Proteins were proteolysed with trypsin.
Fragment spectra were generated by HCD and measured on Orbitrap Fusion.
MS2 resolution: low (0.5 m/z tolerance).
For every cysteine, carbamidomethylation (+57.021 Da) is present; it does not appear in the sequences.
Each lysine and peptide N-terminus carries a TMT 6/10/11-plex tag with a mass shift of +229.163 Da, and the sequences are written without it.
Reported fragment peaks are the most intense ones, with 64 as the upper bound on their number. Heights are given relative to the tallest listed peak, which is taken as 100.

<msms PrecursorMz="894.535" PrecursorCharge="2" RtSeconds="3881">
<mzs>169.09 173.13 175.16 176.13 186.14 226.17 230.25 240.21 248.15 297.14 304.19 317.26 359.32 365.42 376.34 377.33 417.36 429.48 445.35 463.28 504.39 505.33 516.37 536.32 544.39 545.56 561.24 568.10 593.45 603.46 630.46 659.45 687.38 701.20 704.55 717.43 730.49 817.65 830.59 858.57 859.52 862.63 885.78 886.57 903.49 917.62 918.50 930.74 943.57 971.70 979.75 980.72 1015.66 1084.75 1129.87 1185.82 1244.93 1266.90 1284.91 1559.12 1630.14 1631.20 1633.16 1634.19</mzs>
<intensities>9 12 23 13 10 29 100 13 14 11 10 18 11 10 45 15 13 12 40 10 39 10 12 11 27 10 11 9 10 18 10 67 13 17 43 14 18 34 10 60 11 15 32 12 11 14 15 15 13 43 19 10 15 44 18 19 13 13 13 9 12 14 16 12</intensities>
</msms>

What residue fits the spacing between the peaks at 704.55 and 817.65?
Gap 113.10: leucine or isoleucine (L/I), residue mass 113.08.

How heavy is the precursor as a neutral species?
1787.055 Da [(m/z − 1.00728) × 2].

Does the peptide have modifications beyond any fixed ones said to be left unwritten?
The answer is no.

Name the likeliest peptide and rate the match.
SQVDAQLLTVQK (0.99)

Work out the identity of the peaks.
  659.45 b4
  858.57 b6
  376.34 y1
  1084.75 b8
  971.70 b7
  704.55 y4
  445.35 b2
  504.39 y2
  817.65 y5
  885.78 precursor-H2O++
  544.39 b3
  1185.82 b9
  317.26 b1
  1129.87 y8
  603.46 y3
  730.49 b5
  930.74 y6
  377.33 y1 isotope
  1244.93 y9
  1284.91 b10
  417.36 a2
  1266.90 b10-H2O
  516.37 a3
  859.52 b6 isotope
  359.32 y1-NH3
  545.56 b3 isotope
  830.59 a6
  505.33 y2 isotope